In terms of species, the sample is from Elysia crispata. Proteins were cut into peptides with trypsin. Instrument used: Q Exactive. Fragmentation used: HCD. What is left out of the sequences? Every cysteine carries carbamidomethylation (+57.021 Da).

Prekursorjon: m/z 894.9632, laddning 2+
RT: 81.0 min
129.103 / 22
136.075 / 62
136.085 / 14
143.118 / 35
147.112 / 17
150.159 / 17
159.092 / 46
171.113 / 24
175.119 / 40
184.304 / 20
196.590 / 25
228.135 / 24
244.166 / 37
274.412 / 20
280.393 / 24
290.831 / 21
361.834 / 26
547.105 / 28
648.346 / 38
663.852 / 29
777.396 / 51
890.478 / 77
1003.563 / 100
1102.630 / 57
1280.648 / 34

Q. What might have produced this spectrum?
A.
1) GLGSDEQVLIEIICSR [99%]

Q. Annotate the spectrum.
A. {"y1": 175.119, "y5": 648.346, "y6": 777.396, "y7": 890.478, "y8": 1003.563, "y9": 1102.630, "b2": 171.113, "b3": 228.135, "a2": 143.118}

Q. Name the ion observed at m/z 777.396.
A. The peak at m/z 777.396 belongs to y6, i.e. the last 6 residues (EIICSR), charge 1+.

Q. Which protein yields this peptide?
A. Annexin (RRG08_038002, A0AAE1ACK3), residues 913 to 928.

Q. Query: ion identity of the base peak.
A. The peak at m/z 1003.563 is the ion y8, which here means the last 8 residues (LIEIICSR), charge 1+.